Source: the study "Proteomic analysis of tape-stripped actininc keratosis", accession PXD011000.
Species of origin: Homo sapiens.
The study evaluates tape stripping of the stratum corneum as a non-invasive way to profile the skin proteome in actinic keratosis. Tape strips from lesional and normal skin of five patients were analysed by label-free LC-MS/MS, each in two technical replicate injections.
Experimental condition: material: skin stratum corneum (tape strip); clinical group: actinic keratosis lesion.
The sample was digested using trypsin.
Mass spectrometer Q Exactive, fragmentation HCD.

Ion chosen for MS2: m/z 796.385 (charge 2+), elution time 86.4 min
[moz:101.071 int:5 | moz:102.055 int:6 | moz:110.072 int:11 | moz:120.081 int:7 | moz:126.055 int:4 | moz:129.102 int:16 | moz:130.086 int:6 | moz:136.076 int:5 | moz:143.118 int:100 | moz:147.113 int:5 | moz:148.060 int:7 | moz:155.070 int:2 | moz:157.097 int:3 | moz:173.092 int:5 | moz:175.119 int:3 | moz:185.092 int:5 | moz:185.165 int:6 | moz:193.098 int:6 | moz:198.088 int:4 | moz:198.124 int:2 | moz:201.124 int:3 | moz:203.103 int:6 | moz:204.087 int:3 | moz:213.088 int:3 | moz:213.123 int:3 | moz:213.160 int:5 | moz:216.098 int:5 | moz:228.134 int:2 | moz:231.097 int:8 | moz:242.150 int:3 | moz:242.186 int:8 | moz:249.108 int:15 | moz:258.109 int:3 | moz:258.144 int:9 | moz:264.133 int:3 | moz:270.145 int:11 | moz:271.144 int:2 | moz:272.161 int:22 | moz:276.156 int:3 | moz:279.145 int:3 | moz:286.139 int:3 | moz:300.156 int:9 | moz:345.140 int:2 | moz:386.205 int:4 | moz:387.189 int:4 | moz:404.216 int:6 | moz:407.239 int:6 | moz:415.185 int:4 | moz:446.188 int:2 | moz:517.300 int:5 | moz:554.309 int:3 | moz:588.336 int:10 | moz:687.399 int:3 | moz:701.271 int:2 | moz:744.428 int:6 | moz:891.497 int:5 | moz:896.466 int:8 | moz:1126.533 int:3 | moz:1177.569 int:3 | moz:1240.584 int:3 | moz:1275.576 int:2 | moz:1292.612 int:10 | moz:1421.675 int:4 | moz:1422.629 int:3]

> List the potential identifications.
(+57.02)-IEDGNDFGVAIQEK
Match probability: 0.85

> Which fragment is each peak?
101.07,Imm-Q
102.06,Imm-E
120.08,Imm-F
129.10,y1-H2O
130.09,y1-NH3
143.12,a1
147.11,y1
157.10,int GV
228.13,int GVA
242.15,int IQ
258.11,int QE
258.14,y2-H2O
272.16,a2
276.16,y2
300.16,b2
386.21,y3-H2O
387.19,a3
404.22,y3
415.19,b3
517.30,y4
588.34,y5
687.40,y6
701.27,b6
744.43,y7
891.50,y8
1275.58,y12-NH3
1292.61,y12
1421.68,y13